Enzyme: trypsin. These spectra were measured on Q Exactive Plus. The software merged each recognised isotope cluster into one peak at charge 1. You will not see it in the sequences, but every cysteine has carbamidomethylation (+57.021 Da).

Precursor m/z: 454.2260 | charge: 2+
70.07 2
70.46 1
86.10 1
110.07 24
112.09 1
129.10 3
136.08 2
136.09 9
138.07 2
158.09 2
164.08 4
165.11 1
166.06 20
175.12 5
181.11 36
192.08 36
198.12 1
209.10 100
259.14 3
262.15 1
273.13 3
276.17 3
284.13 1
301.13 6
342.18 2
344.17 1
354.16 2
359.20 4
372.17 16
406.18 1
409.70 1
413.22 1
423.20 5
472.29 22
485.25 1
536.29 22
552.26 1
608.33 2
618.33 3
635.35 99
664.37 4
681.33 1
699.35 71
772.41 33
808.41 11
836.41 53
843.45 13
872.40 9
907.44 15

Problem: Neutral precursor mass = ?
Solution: Take the m/z, subtract 1.00728, multiply what remains by 2, and you get 906.437 Da.

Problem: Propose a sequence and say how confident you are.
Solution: AHYLM[+15.9949]TR
Confidence: 0.99

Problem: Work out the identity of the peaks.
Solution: 86.10 -> Imm-L/I; 110.07 -> Imm-H; 112.09 -> Imm-R-17; 136.08 -> Imm-Y; 158.09 -> y1-17; 175.12 -> y1; 181.11 -> a2; 209.10 -> b2; 259.14 -> y2-17; 273.13 -> HY-28 internal; 276.17 -> y2; 301.13 -> HY internal; 344.17 -> a3; 354.16 -> b3-18; 359.20 -> y3-64; 372.17 -> b3; 406.18 -> y3-17; 409.70 -> y6-18^2; 472.29 -> y4-64; 485.25 -> b4; 536.29 -> y4; 635.35 -> y5-64; 699.35 -> y5; 772.41 -> y6-64; 836.41 -> y6; 907.44 -> parent

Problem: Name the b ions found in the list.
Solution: b2, b3 and b4.